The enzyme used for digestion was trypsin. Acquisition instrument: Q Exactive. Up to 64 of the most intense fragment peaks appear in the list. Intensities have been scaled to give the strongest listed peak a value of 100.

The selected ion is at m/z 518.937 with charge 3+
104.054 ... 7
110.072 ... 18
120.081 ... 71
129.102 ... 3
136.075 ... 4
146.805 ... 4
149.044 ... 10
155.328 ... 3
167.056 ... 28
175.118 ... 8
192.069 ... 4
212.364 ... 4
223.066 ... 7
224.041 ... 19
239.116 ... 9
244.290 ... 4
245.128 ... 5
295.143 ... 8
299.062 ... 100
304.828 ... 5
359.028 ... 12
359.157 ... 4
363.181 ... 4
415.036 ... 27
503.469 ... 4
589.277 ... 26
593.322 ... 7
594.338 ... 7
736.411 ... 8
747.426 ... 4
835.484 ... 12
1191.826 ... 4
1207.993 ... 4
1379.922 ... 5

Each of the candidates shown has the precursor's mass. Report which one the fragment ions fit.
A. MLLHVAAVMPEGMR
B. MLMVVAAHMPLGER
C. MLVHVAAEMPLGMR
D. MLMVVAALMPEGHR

A, MLLHVAAVMPEGMR.

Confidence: 99%
Marked peaks: y5 (589.277), immonium H (110.072), b8 (835.484), y5++ (295.143), b7 (736.411), y1 (175.118), b5 (594.338), immonium M (104.054), b2 (245.128), y3 (363.181)